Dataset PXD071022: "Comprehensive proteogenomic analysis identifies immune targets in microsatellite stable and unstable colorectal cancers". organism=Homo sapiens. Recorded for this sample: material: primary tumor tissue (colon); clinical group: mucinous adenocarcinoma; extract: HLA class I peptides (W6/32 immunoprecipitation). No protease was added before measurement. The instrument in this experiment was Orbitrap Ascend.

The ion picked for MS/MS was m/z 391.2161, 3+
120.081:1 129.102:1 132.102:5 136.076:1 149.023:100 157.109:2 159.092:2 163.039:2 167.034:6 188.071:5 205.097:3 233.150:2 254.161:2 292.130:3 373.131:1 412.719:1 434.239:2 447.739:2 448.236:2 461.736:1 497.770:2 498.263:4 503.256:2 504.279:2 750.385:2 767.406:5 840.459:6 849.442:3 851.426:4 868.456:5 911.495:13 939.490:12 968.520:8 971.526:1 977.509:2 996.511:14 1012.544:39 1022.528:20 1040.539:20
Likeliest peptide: RPGNWRTATL
Conf.: almost certain
Alternative assignments: nothing close
Modified residues: none
Elemental formula: C51H82N18O14
Precursor mass error: +0.6 ppm
Matched intensity: 45%
Bond coverage: 5 of 9
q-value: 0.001
Protein: Mucin-2 (MUC2, Q02817)
Neutral mass: 1170.626 Da
Matched peaks:
120.081 1 unassigned
129.102 1 unassigned
132.102 5 y1
136.076 1 unassigned
149.023 100 unassigned
157.109 2 unassigned
159.092 2 W immonium
163.039 2 unassigned
167.034 6 unassigned
188.071 5 unassigned
205.097 3 unassigned
233.150 2 y2
254.161 2 b2
292.130 3 unassigned
373.131 1 unassigned
412.719 1 unassigned
434.239 2 unassigned
447.739 2 unassigned
448.236 2 unassigned
461.736 1 b8-17^2
497.770 2 unassigned
498.263 4 unassigned
503.256 2 unassigned
504.279 2 unassigned
750.385 2 b6-17
767.406 5 b6
840.459 6 a7
849.442 3 unassigned
851.426 4 b7-17
868.456 5 b7
911.495 13 a8
939.490 12 b8
968.520 8 unassigned
971.526 1 unassigned
977.509 2 unassigned
996.511 14 unassigned
1012.544 39 a9
1022.528 20 b9-18
1040.539 20 b9